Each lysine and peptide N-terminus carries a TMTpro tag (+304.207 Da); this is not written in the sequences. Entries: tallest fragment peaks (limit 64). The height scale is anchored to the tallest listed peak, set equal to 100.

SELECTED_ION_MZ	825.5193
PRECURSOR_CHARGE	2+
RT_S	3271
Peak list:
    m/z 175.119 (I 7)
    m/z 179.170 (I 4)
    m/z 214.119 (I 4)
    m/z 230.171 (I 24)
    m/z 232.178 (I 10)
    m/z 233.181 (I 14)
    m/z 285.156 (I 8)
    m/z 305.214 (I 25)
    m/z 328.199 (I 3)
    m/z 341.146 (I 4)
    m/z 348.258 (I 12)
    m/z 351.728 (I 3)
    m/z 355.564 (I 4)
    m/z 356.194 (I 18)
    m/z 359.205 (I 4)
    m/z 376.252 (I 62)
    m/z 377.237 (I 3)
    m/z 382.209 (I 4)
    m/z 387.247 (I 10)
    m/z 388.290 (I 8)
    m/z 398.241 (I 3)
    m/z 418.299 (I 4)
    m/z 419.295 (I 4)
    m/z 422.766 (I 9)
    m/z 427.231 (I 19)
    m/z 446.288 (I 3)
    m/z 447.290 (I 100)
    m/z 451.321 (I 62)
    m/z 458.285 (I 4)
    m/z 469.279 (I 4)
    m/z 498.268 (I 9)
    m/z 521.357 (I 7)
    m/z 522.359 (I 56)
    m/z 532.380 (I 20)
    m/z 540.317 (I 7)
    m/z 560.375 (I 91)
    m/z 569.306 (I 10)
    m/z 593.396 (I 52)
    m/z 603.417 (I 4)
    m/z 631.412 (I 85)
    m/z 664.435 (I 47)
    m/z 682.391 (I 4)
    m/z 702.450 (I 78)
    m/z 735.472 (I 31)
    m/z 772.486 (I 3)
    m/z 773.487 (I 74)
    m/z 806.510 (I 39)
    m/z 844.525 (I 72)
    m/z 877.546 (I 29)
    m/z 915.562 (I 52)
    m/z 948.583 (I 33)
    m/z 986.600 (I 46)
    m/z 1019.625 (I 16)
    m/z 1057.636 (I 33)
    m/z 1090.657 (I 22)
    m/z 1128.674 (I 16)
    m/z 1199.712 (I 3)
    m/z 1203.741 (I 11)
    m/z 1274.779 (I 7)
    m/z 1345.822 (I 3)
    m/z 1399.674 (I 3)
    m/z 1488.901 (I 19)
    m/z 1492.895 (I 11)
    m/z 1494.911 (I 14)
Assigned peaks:
m/z 214.119: int. AAA
m/z 285.156: int. AAAA
m/z 305.214: tag ion
m/z 348.258: a1
m/z 376.252: b1
m/z 419.295: a2
m/z 447.290: b2
m/z 451.321: y1
m/z 522.359: y2
m/z 532.380: a3
m/z 560.375: b3
m/z 593.396: y3
m/z 603.417: a4
m/z 631.412: b4
m/z 664.435: y4
m/z 702.450: b5
m/z 735.472: y5
m/z 773.487: b6
m/z 806.510: y6
m/z 844.525: b7
m/z 877.546: y7
m/z 915.562: b8
m/z 948.583: y8
m/z 986.600: b9
m/z 1019.625: y9
m/z 1057.636: b10
m/z 1090.657: y10
m/z 1128.674: b11
m/z 1199.712: b12
m/z 1203.741: y11
m/z 1274.779: y12
Assignment: AAIAAAAAAAAAK
Certainty: 99%
Molecular formula: C61[13C]14H130N16[15N]4O20
Theoretical neutral mass: 1649.0121 Da
Share of listed intensity explained: 82%
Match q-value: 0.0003
Protein: Large ribosomal subunit protein eL14 (Rpl14, Q9CR57)
Observed mass: 1649.024 Da

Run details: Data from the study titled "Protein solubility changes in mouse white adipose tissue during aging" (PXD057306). Source species: Mus musculus. Conditions of this sample: run type: fraction series; material: white adipose tissue; fraction: basic pH reverse phase fraction 40. Protease for the digest: trypsin. MS2 spectra: HCD, acquired on Q Exactive HF.